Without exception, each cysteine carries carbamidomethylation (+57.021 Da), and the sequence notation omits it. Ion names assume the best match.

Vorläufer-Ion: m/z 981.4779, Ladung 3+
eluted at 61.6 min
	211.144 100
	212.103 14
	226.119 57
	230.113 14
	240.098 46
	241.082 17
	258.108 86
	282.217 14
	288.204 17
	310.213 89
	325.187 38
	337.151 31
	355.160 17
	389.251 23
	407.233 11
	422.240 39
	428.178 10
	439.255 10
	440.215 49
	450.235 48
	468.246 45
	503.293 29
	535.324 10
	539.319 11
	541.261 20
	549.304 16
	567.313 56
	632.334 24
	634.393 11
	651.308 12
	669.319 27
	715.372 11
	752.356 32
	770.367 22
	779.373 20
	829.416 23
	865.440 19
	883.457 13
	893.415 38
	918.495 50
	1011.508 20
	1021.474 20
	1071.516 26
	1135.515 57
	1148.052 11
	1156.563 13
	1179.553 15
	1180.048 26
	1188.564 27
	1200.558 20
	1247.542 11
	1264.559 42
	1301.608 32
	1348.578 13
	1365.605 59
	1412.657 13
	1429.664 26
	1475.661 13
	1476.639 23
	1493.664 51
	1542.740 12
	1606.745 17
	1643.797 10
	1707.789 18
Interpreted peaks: 211.14 internal PI, 226.12 internal QP, 230.11 a2, 240.10 b2-H2O, 241.08 b2-NH3, 258.11 b2, 288.20 y2, 310.21 internal PIV, 325.19 internal VPQ, 337.15 b3-H2O, 355.16 b3, 389.25 y3, 440.22 internal PQVD, 450.24 b4-H2O, 468.25 b4, 503.29 y4, 535.32 internal PIVPQ, 539.32 a5, 541.26 internal PQVDT, 549.30 b5-H2O, 567.31 b5, 632.33 y5, 634.39 internal PIVPQV, 669.32 internal PQVDTQ, 715.37 y6-CH4SO, 779.37 y6, 829.42 y7-CH4SO, 893.42 y7, 1021.47 y8, 1071.52 y9-CH4SO, 1135.52 y9, 1156.56 y20-CH4SO^2+, 1179.55 y20-H2O^2+, 1180.05 y20-NH3^2+, 1188.56 y20^2+, 1200.56 y10-CH4SO, 1247.54 y10-NH3, 1264.56 y10, 1301.61 y11-CH4SO, 1348.58 y11-NH3, 1365.61 y11, 1429.66 y12-CH4SO, 1475.66 y12-H2O, 1476.64 y12-NH3, 1493.66 y12, 1606.75 y13, 1643.80 y14-CH4SO, 1707.79 y14
Putative peptide: EQPIVPQVDTQTLQTENQNM[Oxidation]ENTLR
Chance of being right: 99%
Not ruled out: nothing close
Molecular formula: C121H200N36O47S; Theoretical neutral mass: 2941.4087 Da; Matched intensity: 83%; Cleavages seen: 17 of 24; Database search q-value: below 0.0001; From protein: Wntless-like transmembrane domain-containing protein (EHI_142960, C4M6D2); Protein's organism: Entamoeba histolytica; Observed mass: 2941.412 Da; Residues the ladder does not order: E1-Q2, P6-Q11, L24-R25

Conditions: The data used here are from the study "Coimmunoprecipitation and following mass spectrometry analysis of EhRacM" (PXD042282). Biological source: Entamoeba histolytica HM-1:IMSS. DSP crosslinking, anti-HA agarose immunoprecipitation, HA-peptide elution; SP3 cleanup, reduction/alkylation, on-bead trypsin digestion; nanoLC C18 reverse-phase, Orbitrap Fusion Lumos DDA with HCD; Mascot/Scaffold search. The sample: strain: HM-1:IMSS; material: trophozoites; genotype: HA-EhRacM overexpression; treatment: DSP crosslinking; medium: BIS medium; extract: anti-HA co-immunoprecipitation eluate. The sample was digested using trypsin. Instrument used: Orbitrap Fusion Lumos.